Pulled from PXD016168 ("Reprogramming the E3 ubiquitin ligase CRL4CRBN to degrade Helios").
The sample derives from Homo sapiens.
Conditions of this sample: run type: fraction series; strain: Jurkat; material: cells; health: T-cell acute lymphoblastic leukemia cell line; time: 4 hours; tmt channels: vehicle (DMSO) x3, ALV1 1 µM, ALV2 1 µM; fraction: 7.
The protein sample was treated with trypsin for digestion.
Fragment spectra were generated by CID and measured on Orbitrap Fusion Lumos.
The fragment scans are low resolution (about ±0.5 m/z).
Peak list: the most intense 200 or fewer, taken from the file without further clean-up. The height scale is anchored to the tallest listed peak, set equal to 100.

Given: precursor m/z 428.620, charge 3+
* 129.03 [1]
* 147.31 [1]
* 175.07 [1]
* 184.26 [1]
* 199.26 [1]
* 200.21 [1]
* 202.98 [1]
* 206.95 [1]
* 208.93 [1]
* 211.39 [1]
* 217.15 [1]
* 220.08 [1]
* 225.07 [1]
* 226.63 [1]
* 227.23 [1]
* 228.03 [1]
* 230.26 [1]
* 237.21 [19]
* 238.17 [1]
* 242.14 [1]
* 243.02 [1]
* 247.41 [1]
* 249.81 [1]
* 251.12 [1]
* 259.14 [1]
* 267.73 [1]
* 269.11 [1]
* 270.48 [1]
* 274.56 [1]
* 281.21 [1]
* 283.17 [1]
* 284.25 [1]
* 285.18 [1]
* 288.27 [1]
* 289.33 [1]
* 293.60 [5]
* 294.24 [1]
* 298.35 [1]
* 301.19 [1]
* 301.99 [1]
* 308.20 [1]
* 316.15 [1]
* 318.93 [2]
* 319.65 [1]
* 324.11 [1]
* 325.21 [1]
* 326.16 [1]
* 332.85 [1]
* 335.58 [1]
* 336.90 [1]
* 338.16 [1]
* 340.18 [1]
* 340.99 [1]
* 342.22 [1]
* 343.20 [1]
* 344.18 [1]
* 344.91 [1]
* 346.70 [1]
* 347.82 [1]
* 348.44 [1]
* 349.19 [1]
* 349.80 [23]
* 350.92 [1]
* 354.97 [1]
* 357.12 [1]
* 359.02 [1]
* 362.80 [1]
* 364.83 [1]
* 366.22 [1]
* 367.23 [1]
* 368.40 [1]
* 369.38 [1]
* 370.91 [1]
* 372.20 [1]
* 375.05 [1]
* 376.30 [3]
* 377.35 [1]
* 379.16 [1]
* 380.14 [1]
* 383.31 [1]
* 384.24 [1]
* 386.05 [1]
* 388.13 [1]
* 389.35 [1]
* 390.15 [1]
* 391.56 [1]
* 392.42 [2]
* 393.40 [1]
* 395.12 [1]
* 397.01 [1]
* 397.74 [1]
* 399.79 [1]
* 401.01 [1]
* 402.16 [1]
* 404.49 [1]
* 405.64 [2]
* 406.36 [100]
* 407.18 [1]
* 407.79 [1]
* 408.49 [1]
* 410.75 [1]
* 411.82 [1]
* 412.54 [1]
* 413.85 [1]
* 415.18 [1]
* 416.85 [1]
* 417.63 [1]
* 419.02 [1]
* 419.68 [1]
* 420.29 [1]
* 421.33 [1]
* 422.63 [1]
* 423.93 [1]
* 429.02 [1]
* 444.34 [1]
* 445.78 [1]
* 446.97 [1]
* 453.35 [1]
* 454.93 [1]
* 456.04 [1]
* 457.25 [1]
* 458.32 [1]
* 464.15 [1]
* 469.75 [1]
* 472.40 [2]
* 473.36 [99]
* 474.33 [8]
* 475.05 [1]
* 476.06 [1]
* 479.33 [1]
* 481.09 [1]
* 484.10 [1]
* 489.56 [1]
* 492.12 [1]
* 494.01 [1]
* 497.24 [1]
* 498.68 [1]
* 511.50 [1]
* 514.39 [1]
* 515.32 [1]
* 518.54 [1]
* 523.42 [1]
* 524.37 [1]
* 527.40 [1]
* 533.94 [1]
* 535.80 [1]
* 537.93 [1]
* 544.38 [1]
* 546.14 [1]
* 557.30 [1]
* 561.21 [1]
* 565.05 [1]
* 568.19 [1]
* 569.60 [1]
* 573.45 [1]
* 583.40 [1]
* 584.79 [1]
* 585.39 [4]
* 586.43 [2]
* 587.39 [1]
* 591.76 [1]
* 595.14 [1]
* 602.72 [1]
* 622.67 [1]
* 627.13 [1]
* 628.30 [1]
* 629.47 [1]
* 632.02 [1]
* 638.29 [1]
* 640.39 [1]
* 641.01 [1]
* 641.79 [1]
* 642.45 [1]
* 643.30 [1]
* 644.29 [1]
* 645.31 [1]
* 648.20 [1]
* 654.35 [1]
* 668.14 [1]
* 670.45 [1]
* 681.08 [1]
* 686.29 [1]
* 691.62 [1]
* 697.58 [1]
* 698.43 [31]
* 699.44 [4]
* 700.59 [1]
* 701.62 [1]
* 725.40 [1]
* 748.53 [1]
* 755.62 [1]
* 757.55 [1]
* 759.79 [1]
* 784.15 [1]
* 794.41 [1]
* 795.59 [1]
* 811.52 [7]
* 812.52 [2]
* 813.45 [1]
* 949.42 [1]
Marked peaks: 376.30 y1, 473.36 y2, 237.21 y2^2, 586.43 y3, 585.39 b3, 698.43 b4, 349.80 b4^2, 811.52 b5, 406.36 b5^2, 377.35 y1 13C, 474.33 y2 13C, 587.39 y3 13C, 812.52 b5 13C
Best hit: (+229.16)-QLNLLPK(+229.16)
How sure: 85%
Other candidates: none
PTMs: a TMT 6/10/11-plex tag on the N-terminus and a TMT 6/10/11-plex tag on K7; Calculated mass: 1282.8379 Da; Explained intensity: 89%; Precursor neutral mass: 1282.838 Da; Residues whose order the peaks leave open: Q1-N3